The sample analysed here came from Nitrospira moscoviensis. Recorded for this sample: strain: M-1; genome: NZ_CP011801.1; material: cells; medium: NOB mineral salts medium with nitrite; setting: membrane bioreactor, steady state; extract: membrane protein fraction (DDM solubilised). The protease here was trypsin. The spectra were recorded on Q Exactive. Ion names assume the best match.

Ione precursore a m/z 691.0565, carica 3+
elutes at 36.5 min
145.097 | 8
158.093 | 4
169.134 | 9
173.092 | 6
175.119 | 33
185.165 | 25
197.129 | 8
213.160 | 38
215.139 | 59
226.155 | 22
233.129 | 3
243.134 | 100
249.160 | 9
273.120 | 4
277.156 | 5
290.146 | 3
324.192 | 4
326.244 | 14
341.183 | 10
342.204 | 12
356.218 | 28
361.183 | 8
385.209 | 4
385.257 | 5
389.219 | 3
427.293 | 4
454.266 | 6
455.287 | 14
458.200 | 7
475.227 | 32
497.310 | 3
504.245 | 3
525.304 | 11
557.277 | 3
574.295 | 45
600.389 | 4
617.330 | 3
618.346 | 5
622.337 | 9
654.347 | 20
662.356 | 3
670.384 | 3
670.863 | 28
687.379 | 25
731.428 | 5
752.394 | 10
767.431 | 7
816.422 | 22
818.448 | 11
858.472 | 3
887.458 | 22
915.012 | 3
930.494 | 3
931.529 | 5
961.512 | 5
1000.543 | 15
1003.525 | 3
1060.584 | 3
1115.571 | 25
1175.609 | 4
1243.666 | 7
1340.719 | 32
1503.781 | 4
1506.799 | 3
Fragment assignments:
y1-NH3 158.093
y1 175.119
int IV-CO 185.165
int IV 213.160
a2 215.139
int PK 226.155
b2 243.134
int LY-CO 249.160
y2-NH3 273.120
int LY 277.156
y2 290.146
int EIV-H2O 324.192
int IVL 326.244
int PKD 341.183
int EIV 342.204
b3 356.218
y3 361.183
int YPK 389.219
a4 427.293
int PKDL 454.266
b4 455.287
y4-NH3 458.200
y4 475.227
int YPKD 504.245
int PKDLA 525.304
y5 574.295
y11 2+ 622.337
int PKDLAE 654.347
y12-NH3 2+ 662.356
y12 2+ 670.863
y6 687.379
b6 731.428
y13 2+ 752.394
y7 816.422
y15 2+ 858.472
y8 887.458
y16 2+ 915.012
y9 1000.543
y10 1115.571
y11 1243.666
y12 1340.719
y13 1503.781
Proposed sequence: IEIVLYPKDLAEIVNADR 99%
PTMs: none
Monoisotopic mass: 2070.1361 Da
Precursor error: +5.6 ppm
Explained intensity: 87%
Backbone bonds with an ion: 16 of 17
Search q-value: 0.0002
Protein's organism: Nitrospira moscoviensis
Measured neutral mass: 2070.148 Da
Order taken from the database: I1-E2
Further peaks fit a co-eluting peptide: TALLRDYQVDPVTGAVLHADLFEISMSKPIR (5+), giving b2 173.092, y3 385.257, b8 961.512, b9 1060.584, b10 1175.609, y13 1506.799